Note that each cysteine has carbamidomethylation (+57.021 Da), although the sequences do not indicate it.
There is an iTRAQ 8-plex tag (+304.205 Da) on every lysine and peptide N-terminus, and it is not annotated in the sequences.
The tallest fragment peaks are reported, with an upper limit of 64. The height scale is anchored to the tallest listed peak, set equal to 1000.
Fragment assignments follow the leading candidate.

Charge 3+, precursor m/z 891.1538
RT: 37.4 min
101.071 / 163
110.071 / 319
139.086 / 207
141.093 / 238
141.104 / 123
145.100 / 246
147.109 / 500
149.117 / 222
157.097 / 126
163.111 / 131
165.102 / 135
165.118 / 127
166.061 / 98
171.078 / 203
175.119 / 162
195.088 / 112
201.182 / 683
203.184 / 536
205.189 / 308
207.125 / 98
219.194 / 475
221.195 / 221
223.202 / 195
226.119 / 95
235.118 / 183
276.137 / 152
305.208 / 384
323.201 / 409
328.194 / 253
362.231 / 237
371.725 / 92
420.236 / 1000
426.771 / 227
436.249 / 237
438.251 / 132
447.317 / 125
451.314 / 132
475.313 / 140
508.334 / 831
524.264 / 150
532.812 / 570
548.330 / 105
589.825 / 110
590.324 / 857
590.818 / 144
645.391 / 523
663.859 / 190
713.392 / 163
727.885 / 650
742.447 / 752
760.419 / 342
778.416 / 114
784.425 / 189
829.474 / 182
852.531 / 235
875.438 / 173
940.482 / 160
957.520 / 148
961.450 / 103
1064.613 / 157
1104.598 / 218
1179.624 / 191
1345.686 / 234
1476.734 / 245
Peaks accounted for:
| m/z | ion |
|---|---|
| 451.31 | y1 |
| 508.33 | y2 |
| 645.39 | y3 |
| 323.20 | y3 2+ |
| 742.45 | y4 |
| 371.73 | y4 2+ |
| 829.47 | y5 |
| 957.52 | y6 |
| 1104.60 | y7 |
| 420.24 | b1 |
| 852.53 | b2 |
| 426.77 | b2 2+ |
| 1064.61 | b4 |
| 532.81 | b4 2+ |
| 1179.62 | b5 |
| 590.32 | b5 2+ |
| 663.86 | b6 2+ |
| 727.89 | b7 2+ |
| 784.43 | b8 2+ |
| 195.09 | int HG |
| 235.12 | int PH |
| 101.07 | Imm-Q |
| 110.07 | Imm-H |
| 305.21 | whole tag |
Rank 1: DKPDN[+0.9840]FQLFQSPHGK (firm, 99%)
Modifications: deamidation on N5 | Chemical formula: C100[13C]21H187N30[15N]3O34 | Error: -5.2 ppm | Bond coverage: 13 of 14 | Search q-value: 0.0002 | Precursor neutral mass: 2670.440 Da

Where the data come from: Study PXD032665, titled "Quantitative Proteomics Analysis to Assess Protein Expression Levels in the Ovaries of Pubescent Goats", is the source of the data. The sample comes from Capra hircus. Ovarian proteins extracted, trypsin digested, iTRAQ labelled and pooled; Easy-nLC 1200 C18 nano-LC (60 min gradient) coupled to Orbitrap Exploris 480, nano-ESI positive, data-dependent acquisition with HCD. Recorded for this sample: strain: Anhui white goat; material: ovary; itraq mix: prepubertal and pubertal ovaries. The protease used was trypsin.